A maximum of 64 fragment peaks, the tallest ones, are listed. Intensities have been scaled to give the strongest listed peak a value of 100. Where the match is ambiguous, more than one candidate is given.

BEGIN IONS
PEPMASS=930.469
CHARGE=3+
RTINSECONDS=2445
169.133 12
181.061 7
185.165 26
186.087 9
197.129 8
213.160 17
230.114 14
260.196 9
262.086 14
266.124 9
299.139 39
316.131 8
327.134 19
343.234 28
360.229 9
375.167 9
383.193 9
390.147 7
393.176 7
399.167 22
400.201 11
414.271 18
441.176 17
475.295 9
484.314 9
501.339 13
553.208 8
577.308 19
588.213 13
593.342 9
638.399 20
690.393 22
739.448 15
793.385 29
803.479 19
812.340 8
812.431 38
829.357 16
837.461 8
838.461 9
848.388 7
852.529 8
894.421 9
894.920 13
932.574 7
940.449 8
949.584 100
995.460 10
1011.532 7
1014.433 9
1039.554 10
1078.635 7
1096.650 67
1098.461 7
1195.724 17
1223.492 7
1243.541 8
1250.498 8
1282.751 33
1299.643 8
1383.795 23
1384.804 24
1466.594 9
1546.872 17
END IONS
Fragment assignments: {"internal-NA": 186.087, "internal-TQ": 230.114, "y2": 260.196, "internal-NM[Oxidation]": 262.086, "internal-HQ": 266.124, "a2": 299.139, "b2": 327.134, "internal-TQY-H2O": 375.167, "internal-NM[Oxidation]Q": 390.147, "internal-TQY": 393.176, "b3": 441.176, "y8++": 475.295, "y4-NH3": 484.314, "y4": 501.339, "internal-YNM[Oxidation]Q": 553.208, "internal-PLTHQ": 577.308, "b4": 588.213, "y5": 638.399, "internal-PLTHQL": 690.393, "y6": 739.448, "b6": 829.357, "y7": 852.529, "y8": 949.584, "b8": 1014.433, "y9-H2O": 1078.635, "y9": 1096.650, "b9-NH3": 1098.461, "y10": 1195.724, "b10": 1243.541, "y11": 1282.751, "y12": 1383.795, "y12 13C": 1384.804, "y13": 1546.872}
Sequence: YYNM[Oxidation]QLNATQYTSVFPLTHQLIK (confidence 0.99)
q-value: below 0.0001; Species: Flavobacterium johnsoniae; Observed mass: 2788.385 Da

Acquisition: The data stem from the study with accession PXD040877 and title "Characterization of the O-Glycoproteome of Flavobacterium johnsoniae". The sample was obtained from Flavobacterium johnsoniae UW101. Experimental condition: strain: UW101; extract: SDS-PAGE gel bands, trypsin digest. For digestion, trypsin was used. The instrument used was Orbitrap Fusion Lumos.